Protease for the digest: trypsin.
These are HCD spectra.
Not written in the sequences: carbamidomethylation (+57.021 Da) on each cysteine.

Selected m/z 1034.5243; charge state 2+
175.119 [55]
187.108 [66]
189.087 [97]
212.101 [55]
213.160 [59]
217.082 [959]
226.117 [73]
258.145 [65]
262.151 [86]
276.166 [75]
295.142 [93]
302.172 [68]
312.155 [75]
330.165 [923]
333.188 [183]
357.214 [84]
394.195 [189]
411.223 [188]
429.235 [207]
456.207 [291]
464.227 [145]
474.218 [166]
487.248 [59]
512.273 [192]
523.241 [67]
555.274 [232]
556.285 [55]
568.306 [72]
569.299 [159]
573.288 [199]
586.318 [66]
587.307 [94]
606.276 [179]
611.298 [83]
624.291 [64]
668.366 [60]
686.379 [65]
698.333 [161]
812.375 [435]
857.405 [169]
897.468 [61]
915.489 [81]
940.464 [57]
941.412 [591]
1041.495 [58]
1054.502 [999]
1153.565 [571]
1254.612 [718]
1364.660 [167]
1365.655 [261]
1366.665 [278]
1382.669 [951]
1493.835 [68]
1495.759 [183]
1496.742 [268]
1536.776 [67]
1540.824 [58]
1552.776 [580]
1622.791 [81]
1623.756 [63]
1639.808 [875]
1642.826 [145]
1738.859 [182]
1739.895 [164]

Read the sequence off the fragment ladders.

For the precursor at m/z 1034.5243 in charge state 2+, the neutral mass is 2067.034 Da.

From the C-terminus, the y series, with water plus one proton (19.018) as its origin:
y1 175.119: +156.101 = R
y2 262.151: +87.032 = S
y3 333.188: +71.037 = A
y4 464.227: +131.039 = M
y5 611.298: +147.071 = F
y6 698.333: +87.035 = S
y7 812.375: +114.042 = N
y8 941.412: +129.037 = E
y9 1054.502: +113.090 = L/I
y10 1153.565: +99.063 = V
y11 1254.612: +101.047 = T
y12 1382.669: +128.057 = Q
y13 1495.759: +113.090 = L/I
y14 1552.776: +57.017 = G
y15 1639.808: +87.032 = S
y16 1738.859: +99.051 = V
Interval from the last y ion to the full peptide (MH+): 329.18 = unidentified residues

b ladder from the N-terminus, baseline proton = 1.007:
b2 217.082: +216.075 = a gap that fits D + T, or E + S (order open)
b3 330.165: +113.083 = L/I
b4 429.235: +99.070 = V
b6 573.288: +144.053 = a gap that fits G + S (order open)
b7 686.379: +113.091 = L/I
b9 915.489: +229.110 = a gap that fits Q + T (order open)

What the steps support is [216.075]LVSGLQTVLENSFMASR; they leave the rest open. Read L as L or I.

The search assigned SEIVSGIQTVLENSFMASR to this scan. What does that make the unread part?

SE weighs 216.075, for the gap of 216.075.
Whole peptide: calculated 2067.031 Da, measured 2067.034.

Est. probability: 0.99
Ion assignments: y(9) at 1054.502 | b(2) at 217.082 | y(12) at 1382.669 | b(3) at 330.165 | y(15) at 1639.808 | y(11) at 1254.612 | y(8) at 941.412 | y(14) at 1552.776 | y(10) at 1153.565 | y(7) at 812.375 | y(12)-NH3 iso1 at 1366.665 | y(12)-NH3 at 1365.655 | b(6)-H2O at 555.274 | b(4) at 429.235 | b(6) at 573.288 | b(4)-H2O at 411.223 | y(13) at 1495.759 | y(3) at 333.188 | y(16) at 1738.859 | y(12)-H2O at 1364.660 | y(6) at 698.333 | y(4) at 464.227 | a(2) at 189.087 | y(2) at 262.151 | int. IVSG at 357.214 | y(5) at 611.298 | y(15)-NH3 at 1622.791 | b(9) at 915.489 | b(3)-H2O at 312.155 | a(3) at 302.172 | int. VS at 187.108 | b(7) at 686.379 | int. SGI at 258.145 | b(9)-H2O at 897.468 | b(7)-H2O at 668.366 | int. IV at 213.160 | y(1) at 175.119